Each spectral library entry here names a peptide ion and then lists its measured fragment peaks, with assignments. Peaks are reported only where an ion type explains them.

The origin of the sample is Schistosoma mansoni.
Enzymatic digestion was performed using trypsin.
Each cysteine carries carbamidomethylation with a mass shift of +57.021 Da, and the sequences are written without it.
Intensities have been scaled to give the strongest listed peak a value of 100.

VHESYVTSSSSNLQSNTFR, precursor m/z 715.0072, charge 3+
175.1190 35 y1
201.1237 8 int VT
237.1355 25 b2
322.1866 10 y2
366.1775 15 b3
537.2826 13 y4
598.2599 10 b5-H2O
616.2723 44 b5
624.3105 100 y5
752.3704 91 y6
865.4551 25 y7
979.4911 18 y8
990.4480 16 b9
How sure: 99%